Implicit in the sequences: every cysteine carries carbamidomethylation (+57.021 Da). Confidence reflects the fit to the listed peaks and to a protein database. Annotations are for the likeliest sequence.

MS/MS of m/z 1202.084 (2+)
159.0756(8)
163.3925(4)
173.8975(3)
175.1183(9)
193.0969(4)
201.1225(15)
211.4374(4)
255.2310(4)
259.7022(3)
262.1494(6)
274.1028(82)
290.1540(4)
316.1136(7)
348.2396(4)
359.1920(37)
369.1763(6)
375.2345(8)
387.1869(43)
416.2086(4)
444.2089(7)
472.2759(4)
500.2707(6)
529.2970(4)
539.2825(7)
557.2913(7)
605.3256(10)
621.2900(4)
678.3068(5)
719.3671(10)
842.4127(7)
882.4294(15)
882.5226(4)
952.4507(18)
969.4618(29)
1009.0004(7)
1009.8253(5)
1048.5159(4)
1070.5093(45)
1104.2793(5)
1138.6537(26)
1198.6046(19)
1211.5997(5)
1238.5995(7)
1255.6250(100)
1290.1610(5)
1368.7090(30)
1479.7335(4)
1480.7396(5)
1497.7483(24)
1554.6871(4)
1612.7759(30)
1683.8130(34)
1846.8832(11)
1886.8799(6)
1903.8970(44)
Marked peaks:
b2 159.0756
y1 175.1183
int LS 201.1225
y2 262.1494
b3 274.1028
int ADE 316.1136
a4 359.1920
b4-H2O 369.1763
y3 375.2345
b4 387.1869
a5 472.2759
b5 500.2707
a6 529.2970
b6-H2O 539.2825
b6 557.2913
y5 605.3256
y6 719.3671
y15^2 842.4127
y7 882.4294
y17^2 952.4507
y8 969.4618
y18^2 1009.0004
y9 1070.5093
y10 1198.6046
y11-NH3 1238.5995
y11 1255.6250
y12 1368.7090
y13-H2O 1479.7335
y13-H2O 13C 1480.7396
y13 1497.7483
y14 1612.7759
y15 1683.8130
y16 1846.8832
y17-NH3 1886.8799
y17 1903.8970
What it could be:
#1 SADIIGYADEIGKTSYNTELSR (prob. 0.99)
Elemental formula: C103H163N27O39
Backbone bonds with an ion: 19 of 21
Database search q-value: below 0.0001
From protein: OmpA/MotB domain protein (Fjoh_3415, A5FEE1)
Protein's organism: Flavobacterium johnsoniae
Measured neutral mass: 2402.153 Da
Stretches of unproven order: S1-A2, T18-E19

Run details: Species of origin: Flavobacterium johnsoniae UW101. Sample details: strain: UW101; extract: SDS-PAGE gel bands, trypsin digest. The proteins underwent trypsin digestion. Mass spectrometer: Orbitrap Fusion Lumos.